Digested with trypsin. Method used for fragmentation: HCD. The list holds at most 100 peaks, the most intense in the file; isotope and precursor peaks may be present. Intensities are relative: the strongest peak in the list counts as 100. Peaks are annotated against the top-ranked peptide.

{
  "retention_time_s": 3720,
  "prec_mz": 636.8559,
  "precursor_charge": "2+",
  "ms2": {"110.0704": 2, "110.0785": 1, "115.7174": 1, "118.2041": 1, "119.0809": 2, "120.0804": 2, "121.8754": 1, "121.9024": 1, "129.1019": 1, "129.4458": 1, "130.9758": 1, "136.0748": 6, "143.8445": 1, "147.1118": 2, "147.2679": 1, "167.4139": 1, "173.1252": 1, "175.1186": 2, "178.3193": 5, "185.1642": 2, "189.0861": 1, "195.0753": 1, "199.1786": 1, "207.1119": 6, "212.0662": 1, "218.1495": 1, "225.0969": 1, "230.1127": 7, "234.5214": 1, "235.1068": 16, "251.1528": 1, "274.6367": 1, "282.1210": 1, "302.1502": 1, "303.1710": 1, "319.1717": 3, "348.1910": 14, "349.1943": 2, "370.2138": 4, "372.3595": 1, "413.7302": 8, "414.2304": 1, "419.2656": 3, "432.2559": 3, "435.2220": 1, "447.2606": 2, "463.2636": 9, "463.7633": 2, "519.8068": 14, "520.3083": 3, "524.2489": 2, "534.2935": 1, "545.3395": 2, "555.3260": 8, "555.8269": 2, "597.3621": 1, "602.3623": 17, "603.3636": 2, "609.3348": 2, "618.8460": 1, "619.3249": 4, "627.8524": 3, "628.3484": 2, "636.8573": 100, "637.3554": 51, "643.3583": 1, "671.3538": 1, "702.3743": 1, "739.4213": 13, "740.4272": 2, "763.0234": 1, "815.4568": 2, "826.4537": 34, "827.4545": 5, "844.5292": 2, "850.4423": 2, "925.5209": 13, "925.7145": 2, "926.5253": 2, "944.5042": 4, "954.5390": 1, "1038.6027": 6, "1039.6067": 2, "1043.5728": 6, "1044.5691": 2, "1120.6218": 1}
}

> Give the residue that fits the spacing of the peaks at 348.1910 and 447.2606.
The distance between the peaks is 99.0696, which fits the residue mass of valine (V), 99.0684.

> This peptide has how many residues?
12 residues long.

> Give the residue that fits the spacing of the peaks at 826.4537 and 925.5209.
Difference 99.0672, in line with valine (V) (residue mass 99.0684).

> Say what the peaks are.
175.1186 y1+, 319.1717 y3+, 432.2559 y4+, 545.3395 y5+, 602.3623 y6+, 739.4213 y7+, 370.2138 y7++, 826.4537 y8+, 413.7302 y8++, 925.5209 y9+, 463.2636 y9++, 1038.6027 y10+, 519.8068 y10++, 555.3260 y11++, 235.1068 b2+, 348.1910 b3+, 447.2606 b4+, 534.2935 b5+, 671.3538 b6+, 954.5390 b9+, 207.1119 a2+, 419.2656 a4+, 643.3583 a6+, 627.8524 p-H2O++, 636.8573 p++, 225.0969 int(SH), 282.1210 int(SHG), 110.0704 immonium H, 136.0748 immonium Y, 349.1943 b3+ iso1, 414.2304 y8++ iso1, 463.7633 y9++ iso1, 520.3083 y10++ iso1, 555.8269 y11++ iso1, 603.3636 y6+ iso1, 628.3484 p-H2O++ iso1, 637.3554 p++ iso1, 740.4272 y7+ iso1, 827.4545 y8+ iso1, 926.5253 y9+ iso1, 1039.6067 y10+ iso1

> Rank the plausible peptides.
  YALVSHGLLSGR - 99%

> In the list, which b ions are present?
b2, b3, b4, b5, b6 and b9.

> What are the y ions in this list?
y1, y3, y4, y5, y6, y7, y8, y9, y10 and y11.

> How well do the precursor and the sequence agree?
The expected m/z is 636.8566, making the error -1.1 ppm.

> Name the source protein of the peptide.
ribose-phosphate diphosphokinase (RHTO0S_04e01794g, A0A061AWN5, Rhodotorula toruloides), residues 305 to 316 (shared; other genes: 2).